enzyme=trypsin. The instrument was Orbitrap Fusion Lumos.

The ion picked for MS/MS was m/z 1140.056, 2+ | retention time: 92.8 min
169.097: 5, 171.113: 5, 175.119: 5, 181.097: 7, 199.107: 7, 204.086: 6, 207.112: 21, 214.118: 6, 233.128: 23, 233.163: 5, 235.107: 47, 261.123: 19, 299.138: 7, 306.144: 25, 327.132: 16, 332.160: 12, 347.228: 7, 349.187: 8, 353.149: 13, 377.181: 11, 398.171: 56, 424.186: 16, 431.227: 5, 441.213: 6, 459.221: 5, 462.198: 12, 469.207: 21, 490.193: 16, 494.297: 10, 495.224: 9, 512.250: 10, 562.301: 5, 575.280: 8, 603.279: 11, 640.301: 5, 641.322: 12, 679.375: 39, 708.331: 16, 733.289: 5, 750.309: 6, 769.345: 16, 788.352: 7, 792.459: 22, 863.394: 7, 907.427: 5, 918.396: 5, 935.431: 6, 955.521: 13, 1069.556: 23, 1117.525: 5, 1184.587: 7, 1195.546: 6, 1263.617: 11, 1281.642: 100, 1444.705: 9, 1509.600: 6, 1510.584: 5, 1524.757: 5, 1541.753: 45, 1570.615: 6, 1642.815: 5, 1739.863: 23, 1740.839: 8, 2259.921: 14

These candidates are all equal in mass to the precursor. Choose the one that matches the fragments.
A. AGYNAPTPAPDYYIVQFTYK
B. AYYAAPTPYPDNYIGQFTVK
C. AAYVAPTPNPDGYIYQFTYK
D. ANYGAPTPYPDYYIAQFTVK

B fits best. The b and y ion matches total 0 for A, 16 for B, 1 for C and 3 for D.

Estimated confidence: very high, 99%
Marked peaks: 169.097 int AP | 171.113 int IG | 181.097 int PT-18 | 199.107 int PT | 207.112 a2 | 233.128 int PY-28 | 235.107 b2 | 261.123 int PY | 299.138 int YY-28 | 306.144 int YAA | 327.132 int YY | 347.228 y3 | 377.181 int QFT | 398.171 b3 | 441.213 a4 | 459.221 int PTPY | 469.207 b4 | 490.193 int YPDN | 494.297 y4 | 603.279 int PDNYI | 641.322 y11^2 | 679.375 y6 | 750.309 int PYPDNY | 792.459 y7 | 955.521 y8 | 1069.556 y9 | 1184.587 y10 | 1263.617 y11-18 | 1281.642 y11 | 1444.705 y12 | 1541.753 y13 | 1642.815 y14 | 1739.863 y15